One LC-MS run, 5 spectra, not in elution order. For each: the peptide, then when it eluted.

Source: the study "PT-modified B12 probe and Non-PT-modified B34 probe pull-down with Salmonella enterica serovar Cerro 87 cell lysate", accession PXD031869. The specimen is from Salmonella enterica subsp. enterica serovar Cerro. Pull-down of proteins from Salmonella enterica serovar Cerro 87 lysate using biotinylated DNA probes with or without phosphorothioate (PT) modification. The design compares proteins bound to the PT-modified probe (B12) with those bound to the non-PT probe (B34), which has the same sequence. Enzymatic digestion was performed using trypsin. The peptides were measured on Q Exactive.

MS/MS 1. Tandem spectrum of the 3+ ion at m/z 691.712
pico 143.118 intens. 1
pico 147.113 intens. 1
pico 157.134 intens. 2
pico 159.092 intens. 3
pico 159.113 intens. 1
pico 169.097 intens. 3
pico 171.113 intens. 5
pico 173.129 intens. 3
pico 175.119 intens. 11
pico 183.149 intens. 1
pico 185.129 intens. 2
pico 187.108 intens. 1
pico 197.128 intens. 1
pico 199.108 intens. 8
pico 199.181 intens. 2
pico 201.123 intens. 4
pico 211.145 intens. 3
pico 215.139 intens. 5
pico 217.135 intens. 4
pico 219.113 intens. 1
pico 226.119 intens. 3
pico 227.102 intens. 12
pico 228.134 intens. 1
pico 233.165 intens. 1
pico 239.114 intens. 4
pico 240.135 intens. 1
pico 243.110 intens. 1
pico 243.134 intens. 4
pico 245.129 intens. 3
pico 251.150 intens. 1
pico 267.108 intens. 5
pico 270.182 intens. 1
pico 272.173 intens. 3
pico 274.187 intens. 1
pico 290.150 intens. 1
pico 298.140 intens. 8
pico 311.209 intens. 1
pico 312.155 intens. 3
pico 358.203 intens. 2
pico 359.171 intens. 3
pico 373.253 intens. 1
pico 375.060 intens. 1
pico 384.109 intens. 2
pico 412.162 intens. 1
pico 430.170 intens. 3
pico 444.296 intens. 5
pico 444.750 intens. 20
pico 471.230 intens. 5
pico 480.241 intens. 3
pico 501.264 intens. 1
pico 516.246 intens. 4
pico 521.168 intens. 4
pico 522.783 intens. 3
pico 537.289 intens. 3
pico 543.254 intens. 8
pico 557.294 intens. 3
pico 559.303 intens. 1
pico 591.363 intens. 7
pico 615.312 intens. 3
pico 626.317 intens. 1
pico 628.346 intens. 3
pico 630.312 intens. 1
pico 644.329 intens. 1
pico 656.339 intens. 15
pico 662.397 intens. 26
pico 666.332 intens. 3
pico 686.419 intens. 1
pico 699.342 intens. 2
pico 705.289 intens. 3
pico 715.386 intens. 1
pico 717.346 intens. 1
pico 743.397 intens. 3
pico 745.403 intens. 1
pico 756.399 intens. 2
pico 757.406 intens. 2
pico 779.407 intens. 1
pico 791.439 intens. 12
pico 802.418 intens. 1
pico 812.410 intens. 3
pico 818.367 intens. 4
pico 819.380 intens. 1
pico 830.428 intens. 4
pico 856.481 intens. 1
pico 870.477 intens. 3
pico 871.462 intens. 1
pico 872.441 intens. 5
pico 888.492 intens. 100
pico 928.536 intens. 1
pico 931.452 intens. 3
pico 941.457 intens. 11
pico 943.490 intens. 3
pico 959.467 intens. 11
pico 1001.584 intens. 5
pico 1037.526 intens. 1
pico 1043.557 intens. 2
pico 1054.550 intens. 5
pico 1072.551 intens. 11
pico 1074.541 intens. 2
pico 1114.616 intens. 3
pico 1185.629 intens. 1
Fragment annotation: y1 (175.12), y2 (274.19), y3 (373.25), y4 (444.30), y5 (591.36), y6 (662.40), y7 (791.44), y8 (888.49), y8(2+) (444.75), y9 (1001.58), b2 (243.13), b5 (557.29), b6 (644.33), b7 (743.40), b8 (872.44), b9 (959.47), b9(2+) (480.24), b10 (1072.55), b11 (1185.63), y8-H2O (870.48), y8-NH3 (871.46), b6-H2O (626.32), b9-H2O (941.46), b9-H2O(2+) (471.23), b10-H2O (1054.55), a2 (215.14), internal-AV-CO (143.12), internal-SV-CO (159.11), internal-SV-H2O (169.10), internal-AV (171.11), internal-SL-CO (173.13), internal-IP-CO (183.15), internal-SV (187.11), internal-PE-CO (199.11), internal-SL (201.12), internal-IP (211.15), internal-AF (219.11), internal-PE (227.10), internal-AVV (270.18), internal-AFA (290.15), internal-PEA (298.14), internal-PEAFA (516.25), internal-PEAFAV (615.31)
Best candidate: IEKGESVESLIPEAFAVVR
Probability correct: 99%
Elution time: 51.7 minutes

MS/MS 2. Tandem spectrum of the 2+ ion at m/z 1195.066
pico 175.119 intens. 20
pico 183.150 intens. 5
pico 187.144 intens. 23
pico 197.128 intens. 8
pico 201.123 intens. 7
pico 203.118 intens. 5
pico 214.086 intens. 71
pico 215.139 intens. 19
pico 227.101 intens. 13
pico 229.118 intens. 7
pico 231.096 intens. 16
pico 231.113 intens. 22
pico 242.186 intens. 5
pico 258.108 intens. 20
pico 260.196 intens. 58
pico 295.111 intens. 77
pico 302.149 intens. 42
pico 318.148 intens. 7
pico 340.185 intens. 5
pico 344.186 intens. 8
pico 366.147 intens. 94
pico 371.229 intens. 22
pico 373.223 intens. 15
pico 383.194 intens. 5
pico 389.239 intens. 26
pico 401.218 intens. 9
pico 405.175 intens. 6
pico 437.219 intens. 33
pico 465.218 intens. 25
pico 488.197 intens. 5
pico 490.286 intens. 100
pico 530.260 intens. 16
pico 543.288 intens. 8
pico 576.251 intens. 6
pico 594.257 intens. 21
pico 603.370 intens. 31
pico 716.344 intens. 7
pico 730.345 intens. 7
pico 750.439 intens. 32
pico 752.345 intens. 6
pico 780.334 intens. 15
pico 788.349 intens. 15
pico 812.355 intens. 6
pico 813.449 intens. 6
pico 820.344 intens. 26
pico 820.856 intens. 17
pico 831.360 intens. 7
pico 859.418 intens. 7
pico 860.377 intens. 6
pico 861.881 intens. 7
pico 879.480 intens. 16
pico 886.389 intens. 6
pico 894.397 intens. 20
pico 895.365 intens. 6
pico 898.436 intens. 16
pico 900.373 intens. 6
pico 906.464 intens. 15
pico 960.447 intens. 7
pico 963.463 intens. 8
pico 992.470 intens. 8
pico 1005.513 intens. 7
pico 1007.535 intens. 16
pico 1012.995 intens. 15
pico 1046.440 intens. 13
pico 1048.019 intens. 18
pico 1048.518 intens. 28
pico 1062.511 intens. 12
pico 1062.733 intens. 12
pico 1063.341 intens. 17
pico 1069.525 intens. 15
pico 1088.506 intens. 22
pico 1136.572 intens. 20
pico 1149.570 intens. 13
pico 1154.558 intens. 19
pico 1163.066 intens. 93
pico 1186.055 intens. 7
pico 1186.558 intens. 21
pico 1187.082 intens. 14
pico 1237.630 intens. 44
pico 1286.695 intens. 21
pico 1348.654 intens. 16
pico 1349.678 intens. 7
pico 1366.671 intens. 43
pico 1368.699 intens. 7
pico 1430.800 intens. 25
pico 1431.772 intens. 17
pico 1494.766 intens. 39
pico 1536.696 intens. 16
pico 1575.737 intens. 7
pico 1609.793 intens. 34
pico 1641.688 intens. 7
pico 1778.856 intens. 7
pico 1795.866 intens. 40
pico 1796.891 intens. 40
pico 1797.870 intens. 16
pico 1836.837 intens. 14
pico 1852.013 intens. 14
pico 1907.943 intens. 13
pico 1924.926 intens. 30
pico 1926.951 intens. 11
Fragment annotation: y2 (260.20), y3 (389.24), y4 (490.29), y5 (603.37), y6 (750.44), y7 (879.48), y8 (1007.54), y9 (1136.57), y10 (1237.63), y11 (1366.67), y12 (1494.77), y13 (1609.79), y14 (1795.87), y14(2+) (898.44), y15 (1924.93), y17(2+) (1048.02), b2 (295.11), b3 (366.15), b4 (465.22), b5 (594.26), b6 (780.33), b7 (895.37), b13(2+) (820.34), y2-H2O (242.19), y3-H2O (371.23), y11-H2O (1348.65), y14-NH3 (1778.86), b2-CH4SO (231.11), b3-CH4SO (302.15), b4-CH4SO (401.22), b5-CH4SO (530.26), b5-H2O (576.25), b6-CH4SO (716.34), b7-CH4SO (831.36), b9-CH4SO (1088.51), a4 (437.22), a6 (752.35), parent-CH4SO(2+) (1163.07), parent-H2O(2+) (1186.06), parent-NH3(2+) (1186.56), internal-IT-CO (187.14), internal-IT-H2O (197.13), internal-VE-CO (201.12), internal-IT (215.14), internal-VE (229.12), internal-ET (231.10), internal-EQ (258.11), internal-M[+15.9949]AV (318.15), internal-QEF (405.18), internal-ETEQ (488.20), y17(2+) 13C (1048.52)
Best candidate: FM[+15.9949]AVEWDKETEQEFITEIK
Probability correct: 99%
Elution time: 46.3 minutes

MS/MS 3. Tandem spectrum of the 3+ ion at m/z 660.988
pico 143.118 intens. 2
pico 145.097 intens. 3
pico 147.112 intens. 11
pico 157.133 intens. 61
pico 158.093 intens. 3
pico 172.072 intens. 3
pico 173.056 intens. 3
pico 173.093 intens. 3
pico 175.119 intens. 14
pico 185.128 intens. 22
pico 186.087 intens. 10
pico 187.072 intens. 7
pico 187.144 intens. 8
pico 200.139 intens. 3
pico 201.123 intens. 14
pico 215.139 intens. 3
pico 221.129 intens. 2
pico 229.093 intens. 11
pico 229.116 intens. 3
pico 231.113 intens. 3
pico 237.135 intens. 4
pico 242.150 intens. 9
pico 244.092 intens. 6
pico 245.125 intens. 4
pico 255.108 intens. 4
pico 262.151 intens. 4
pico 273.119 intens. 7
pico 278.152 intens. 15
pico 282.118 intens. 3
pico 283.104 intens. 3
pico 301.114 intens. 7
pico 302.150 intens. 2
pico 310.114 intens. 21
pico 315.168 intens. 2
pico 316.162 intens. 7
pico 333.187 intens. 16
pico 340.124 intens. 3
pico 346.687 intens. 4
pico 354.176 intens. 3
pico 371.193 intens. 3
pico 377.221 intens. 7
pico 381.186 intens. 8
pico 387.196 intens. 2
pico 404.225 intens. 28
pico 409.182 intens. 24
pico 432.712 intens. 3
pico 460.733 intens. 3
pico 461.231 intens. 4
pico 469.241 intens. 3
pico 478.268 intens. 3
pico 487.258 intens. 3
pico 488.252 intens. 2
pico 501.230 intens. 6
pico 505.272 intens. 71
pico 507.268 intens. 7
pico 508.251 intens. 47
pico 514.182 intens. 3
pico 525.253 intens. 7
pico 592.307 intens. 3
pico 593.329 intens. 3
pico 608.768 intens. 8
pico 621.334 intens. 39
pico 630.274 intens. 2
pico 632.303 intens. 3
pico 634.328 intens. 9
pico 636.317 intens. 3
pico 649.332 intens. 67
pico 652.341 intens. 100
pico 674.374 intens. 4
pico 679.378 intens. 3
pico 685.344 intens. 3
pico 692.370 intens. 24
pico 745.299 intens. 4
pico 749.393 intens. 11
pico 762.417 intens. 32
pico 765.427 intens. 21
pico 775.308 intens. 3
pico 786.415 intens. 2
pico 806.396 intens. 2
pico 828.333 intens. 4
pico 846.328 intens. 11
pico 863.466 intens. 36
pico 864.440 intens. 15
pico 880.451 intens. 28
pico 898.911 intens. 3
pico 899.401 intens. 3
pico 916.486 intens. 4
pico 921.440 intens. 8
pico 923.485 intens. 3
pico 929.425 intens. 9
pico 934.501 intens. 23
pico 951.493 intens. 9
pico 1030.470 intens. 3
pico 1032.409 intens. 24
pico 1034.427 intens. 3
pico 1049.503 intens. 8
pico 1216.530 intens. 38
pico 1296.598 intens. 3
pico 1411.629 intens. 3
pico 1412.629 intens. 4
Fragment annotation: y1 (175.12), y2 (262.15), y3 (333.19), y4 (404.23), y5 (505.27), y6 (652.34), y7 (765.43), y8 (880.45), y9 (951.49), y12 (1296.60), y13 (1411.63), y17(2+) (898.91), b2 (185.13), b3 (242.15), b4 (371.19), b7 (685.34), b9 (929.43), b10 (1030.47), b12 (1216.53), b12(2+) (608.77), y1-NH3 (158.09), y2-NH3 (245.13), y3-NH3 (316.16), y4-NH3 (387.20), y5-H2O (487.26), y5-NH3 (488.25), y6-H2O (634.33), a2 (157.13), internal-TA-CO (145.10), internal-TA (173.09), internal-GE (187.07), internal-AK (200.14), internal-DI-CO (201.12), internal-DI (229.12), internal-AKD (315.17), y13 13C (1412.63)
Best candidate: AIGEAKDEDTADIFTAASR
Probability correct: 99%
Elution time: 30.5 minutes

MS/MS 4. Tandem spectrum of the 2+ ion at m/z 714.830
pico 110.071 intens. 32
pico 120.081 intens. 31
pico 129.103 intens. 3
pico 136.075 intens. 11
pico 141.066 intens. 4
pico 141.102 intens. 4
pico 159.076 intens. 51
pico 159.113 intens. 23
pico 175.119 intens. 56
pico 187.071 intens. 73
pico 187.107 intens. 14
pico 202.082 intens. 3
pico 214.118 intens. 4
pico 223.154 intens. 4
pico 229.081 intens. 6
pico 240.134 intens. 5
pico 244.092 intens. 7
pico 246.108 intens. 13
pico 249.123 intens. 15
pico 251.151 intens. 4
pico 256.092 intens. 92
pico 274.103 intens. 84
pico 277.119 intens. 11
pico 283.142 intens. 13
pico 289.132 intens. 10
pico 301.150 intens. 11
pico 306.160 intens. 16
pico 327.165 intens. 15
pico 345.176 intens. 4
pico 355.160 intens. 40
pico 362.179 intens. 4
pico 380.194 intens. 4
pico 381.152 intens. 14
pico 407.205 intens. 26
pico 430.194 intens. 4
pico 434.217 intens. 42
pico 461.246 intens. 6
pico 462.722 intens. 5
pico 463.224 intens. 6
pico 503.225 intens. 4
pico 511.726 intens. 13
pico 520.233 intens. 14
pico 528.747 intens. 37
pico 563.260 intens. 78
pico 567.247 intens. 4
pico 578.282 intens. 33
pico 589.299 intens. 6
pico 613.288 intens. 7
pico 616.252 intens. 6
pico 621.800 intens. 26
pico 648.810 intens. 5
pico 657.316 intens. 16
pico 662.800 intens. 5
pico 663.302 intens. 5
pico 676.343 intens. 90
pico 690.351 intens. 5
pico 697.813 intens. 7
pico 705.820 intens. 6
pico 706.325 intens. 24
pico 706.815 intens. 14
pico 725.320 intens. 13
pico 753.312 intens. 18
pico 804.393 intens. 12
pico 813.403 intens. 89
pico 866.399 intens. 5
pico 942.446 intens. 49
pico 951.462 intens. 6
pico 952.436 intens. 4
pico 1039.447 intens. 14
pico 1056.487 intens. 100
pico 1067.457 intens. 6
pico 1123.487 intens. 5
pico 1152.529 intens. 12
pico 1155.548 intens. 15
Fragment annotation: y1 (175.12), y2 (306.16), y3 (434.22), y4 (563.26), y5 (676.34), y6 (813.40), y6(2+) (407.21), y7 (942.45), y8 (1056.49), y8(2+) (528.75), y9 (1155.55), y9(2+) (578.28), y10(2+) (621.80), y11(2+) (657.32), b2 (187.07), b3 (274.10), b6 (616.25), b7 (753.31), b8 (866.40), y2-NH3 (289.13), y7-H2O(2+) (462.72), y8-NH3(2+) (520.23), y10-NH3(2+) (613.29), b3-H2O (256.09), b4-H2O (355.16), a2 (159.08), a3 (246.11), a7 (725.32), parent-H2O(2+) (705.82), internal-SV-CO (159.11), internal-SV (187.11), internal-VN (214.12), internal-HI-CO (223.15), internal-NE (244.09), internal-HI (251.15), internal-SVN-H2O (283.14), internal-SVN (301.15), internal-EHI-H2O (362.18), internal-EHI (380.19), internal-NEH (381.15), internal-SVNE (430.19), Imm-H (110.07), y7-H2O(2+) 13C (463.22)
Best candidate: DASVNEHIEQMR
Probability correct: 99%
Elution time: 20.1 minutes

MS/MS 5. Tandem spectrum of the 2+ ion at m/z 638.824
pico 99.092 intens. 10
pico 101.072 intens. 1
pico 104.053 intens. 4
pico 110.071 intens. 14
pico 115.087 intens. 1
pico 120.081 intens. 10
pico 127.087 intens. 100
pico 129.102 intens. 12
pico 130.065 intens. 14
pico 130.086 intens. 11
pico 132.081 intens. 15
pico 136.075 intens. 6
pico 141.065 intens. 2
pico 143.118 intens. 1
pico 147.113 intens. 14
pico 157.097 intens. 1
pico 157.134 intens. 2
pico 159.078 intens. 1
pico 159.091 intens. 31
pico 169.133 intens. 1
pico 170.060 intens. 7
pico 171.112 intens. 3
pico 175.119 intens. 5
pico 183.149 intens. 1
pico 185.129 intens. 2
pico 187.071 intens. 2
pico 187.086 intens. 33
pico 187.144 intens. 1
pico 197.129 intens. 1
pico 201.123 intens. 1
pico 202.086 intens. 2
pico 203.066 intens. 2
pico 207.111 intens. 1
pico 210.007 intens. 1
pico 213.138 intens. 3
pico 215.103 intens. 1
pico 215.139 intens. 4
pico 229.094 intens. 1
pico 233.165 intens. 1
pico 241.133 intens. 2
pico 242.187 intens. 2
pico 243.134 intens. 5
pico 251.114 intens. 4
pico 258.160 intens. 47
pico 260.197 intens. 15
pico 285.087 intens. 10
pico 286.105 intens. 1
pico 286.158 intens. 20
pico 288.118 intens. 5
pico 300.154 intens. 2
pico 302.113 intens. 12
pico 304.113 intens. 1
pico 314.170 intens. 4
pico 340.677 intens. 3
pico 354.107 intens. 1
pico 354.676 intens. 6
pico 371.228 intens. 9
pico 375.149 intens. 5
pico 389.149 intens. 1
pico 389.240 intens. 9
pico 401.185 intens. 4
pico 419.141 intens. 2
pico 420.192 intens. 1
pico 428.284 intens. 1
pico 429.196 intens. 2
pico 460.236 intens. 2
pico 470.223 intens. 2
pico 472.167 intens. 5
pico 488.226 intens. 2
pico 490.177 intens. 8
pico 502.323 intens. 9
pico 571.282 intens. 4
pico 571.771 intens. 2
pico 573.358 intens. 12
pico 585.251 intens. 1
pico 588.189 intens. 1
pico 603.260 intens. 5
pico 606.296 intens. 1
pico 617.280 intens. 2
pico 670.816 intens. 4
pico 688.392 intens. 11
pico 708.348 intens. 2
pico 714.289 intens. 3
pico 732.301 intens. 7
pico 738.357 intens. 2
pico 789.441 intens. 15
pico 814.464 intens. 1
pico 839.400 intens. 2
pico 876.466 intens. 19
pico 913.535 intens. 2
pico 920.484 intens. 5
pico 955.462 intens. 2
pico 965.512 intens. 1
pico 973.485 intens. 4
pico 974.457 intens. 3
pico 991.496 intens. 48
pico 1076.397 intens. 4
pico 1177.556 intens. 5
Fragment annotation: y1 (147.11), y2 (260.20), y3 (389.24), y4 (502.32), y5 (573.36), y6 (688.39), y7 (789.44), y8 (876.47), y9 (991.50), y10 (1177.56), b2 (286.16), b3 (401.19), y1-H2O (129.10), y1-NH3 (130.09), y2-H2O (242.19), y3-H2O (371.23), y9-H2O (973.49), y9-NH3 (974.46), a2 (258.16), internal-AL-CO (157.13), internal-DA-CO (159.08), internal-AL (185.13), internal-DA (187.07), internal-DS (203.07), internal-LE-CO (215.14), internal-LE (243.13), internal-DST-H2O (286.11), internal-TDA (288.12), internal-DAL (300.15), internal-WD (302.11), internal-DST (304.11), internal-ALE (314.17), internal-STDA (375.15), internal-WDS (389.15), internal-DSTD (419.14), internal-DALE (429.20), Imm-W (159.09)
Best candidate: VWDSTDALELK
Probability correct: 99%
Elution time: 34.3 minutes